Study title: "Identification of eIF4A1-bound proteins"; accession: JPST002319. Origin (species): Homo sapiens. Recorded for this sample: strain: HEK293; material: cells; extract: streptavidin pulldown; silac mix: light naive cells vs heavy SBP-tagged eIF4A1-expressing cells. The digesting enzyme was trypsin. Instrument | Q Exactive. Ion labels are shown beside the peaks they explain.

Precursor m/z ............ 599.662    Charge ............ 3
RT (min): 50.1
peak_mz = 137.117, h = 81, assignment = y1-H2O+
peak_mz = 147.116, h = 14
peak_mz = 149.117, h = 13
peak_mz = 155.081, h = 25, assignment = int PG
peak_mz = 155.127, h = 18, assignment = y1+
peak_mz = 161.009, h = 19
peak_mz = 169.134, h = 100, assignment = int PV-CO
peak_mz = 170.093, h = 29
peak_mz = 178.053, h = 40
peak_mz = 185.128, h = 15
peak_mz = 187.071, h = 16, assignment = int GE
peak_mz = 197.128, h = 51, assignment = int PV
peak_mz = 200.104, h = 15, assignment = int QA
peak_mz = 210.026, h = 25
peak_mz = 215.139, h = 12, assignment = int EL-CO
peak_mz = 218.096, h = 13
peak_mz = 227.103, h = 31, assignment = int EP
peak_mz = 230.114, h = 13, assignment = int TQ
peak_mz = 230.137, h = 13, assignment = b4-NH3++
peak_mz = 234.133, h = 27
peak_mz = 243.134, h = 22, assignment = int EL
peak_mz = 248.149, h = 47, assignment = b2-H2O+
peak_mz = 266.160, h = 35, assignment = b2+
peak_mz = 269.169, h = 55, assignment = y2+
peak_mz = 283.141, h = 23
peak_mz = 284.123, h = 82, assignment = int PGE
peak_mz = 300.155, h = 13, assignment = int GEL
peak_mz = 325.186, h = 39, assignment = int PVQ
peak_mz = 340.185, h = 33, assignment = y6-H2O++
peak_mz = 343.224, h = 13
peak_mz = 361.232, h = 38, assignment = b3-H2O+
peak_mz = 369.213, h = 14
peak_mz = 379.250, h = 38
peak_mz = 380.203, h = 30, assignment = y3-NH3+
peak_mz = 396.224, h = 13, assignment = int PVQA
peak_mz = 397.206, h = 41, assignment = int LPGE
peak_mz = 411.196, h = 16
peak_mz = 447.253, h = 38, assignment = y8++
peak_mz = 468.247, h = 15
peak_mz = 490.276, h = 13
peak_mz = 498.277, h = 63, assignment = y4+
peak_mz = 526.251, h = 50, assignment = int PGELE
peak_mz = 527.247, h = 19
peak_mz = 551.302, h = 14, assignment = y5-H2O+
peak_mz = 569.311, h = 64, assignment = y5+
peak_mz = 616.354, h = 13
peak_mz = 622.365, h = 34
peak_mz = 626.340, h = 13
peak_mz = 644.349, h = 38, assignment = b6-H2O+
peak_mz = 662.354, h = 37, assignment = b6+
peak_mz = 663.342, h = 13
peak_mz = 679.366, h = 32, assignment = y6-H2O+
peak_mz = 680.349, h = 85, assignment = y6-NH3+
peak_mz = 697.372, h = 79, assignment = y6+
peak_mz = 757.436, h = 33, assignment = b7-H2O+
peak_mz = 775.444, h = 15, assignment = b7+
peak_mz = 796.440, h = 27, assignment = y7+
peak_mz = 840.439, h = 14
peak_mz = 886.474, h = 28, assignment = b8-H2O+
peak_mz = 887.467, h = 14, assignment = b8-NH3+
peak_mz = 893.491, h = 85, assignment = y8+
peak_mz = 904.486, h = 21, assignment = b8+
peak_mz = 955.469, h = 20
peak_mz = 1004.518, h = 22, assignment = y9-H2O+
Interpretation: EK[Label:13C(6)15N(2)]LPGELEPVQATQNK[Label:13C(6)15N(2)]
Confidence in the match: secure
Chemical formula: C65[13C]12H129N17[15N]4O27 | Monoisotopic mass: 1795.9651 Da | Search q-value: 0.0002 | Source protein: Eukaryotic translation initiation factor 3 subunit G (EIF3G, O75821) | Protein's organism: Homo sapiens